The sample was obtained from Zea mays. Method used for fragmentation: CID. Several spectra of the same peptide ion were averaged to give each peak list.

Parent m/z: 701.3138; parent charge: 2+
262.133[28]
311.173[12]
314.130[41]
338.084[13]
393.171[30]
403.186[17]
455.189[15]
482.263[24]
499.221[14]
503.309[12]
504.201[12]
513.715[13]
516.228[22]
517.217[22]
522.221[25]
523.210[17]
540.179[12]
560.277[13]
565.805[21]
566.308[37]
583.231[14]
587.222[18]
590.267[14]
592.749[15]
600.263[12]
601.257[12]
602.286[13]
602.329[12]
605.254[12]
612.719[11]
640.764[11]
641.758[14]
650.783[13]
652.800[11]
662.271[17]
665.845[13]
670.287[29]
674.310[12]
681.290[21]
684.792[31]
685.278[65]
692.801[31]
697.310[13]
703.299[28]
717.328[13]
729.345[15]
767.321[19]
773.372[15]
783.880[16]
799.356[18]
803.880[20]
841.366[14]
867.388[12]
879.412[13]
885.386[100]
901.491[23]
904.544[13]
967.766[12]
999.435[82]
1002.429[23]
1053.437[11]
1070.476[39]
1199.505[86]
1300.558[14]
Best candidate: TTEANSLYEMDK [0.99]
Modified residues: none
Calculated monoisotopic mass: 1400.6130 Da
Matched intensity: 50%
Bond coverage: 9 of 11
Order not fixed by the main ion series: S6-L7, D11-K12
Ion assignments: 262.13 is y2, 314.13 is b3-H2O, 393.17 is y3, 403.19 is b4, 499.22 is b5-H2O, 504.20 is y4-H2O, 517.22 is b5, 522.22 is y4, 587.22 is b6-NH3, 600.26 is y10^2+, 641.76 is y11-H2O^2+, 650.78 is y11^2+, 685.28 is y5, 692.80 is precursor-NH3^2+, 717.33 is b7, 867.39 is y7-H2O, 885.39 is y7, 999.44 is y8, 1053.44 is y9-NH3, 1070.48 is y9, 1199.51 is y10, 1300.56 is y11